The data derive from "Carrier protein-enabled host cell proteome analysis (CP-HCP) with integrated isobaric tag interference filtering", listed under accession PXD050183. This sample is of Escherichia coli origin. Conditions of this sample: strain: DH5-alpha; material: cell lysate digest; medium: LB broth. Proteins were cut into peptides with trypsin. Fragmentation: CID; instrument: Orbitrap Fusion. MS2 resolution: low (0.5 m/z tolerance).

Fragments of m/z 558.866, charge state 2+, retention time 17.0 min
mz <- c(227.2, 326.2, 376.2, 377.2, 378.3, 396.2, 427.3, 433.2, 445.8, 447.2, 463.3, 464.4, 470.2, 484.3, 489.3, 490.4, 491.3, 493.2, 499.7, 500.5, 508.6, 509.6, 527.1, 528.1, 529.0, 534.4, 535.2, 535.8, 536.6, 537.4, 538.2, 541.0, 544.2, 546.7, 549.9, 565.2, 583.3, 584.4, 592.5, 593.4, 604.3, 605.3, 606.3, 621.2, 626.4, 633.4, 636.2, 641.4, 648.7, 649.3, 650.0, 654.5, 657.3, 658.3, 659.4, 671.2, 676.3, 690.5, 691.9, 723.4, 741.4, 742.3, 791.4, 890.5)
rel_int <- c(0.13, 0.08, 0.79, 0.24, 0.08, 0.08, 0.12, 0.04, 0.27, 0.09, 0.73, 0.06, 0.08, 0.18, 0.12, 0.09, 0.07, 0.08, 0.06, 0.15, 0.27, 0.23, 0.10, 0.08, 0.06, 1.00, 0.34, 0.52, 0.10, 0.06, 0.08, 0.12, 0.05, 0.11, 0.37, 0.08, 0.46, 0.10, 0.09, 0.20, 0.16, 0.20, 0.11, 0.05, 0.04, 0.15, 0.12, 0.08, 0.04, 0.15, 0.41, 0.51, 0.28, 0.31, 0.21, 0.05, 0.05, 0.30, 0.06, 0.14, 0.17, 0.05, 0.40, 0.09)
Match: ILVTGVASK[+229.1629] (confidence 0.99)
Chemical formula: C48[13C]4H94N11[15N]O14
Theoretical neutral mass: 1115.7117 Da
Matched intensity: 57%
Bond coverage: 7 of 8
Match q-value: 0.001
Taxon: Escherichia coli
Stretches of unproven order: none
Ion assignments: 227.2: b2+ | 326.2: b3+ | 376.2: y1+ | 377.2: y1+ isotope | 396.2: y6++ | 427.3: b4+ | 445.8: y7++ | 463.3: y2+ | 464.4: y2+ isotope | 484.3: b5+ | 534.4: y3+ | 535.2: y3+ isotope | 549.9: prec-H2O++ | 565.2: b6-H2O+ | 583.3: b6+ | 584.4: b6+ isotope | 626.4: a7+ | 633.4: y4+ | 654.5: b7+ | 690.5: y5+ | 723.4: b8-H2O+ | 741.4: b8+ | 742.3: b8+ isotope | 791.4: y6+ | 890.5: y7+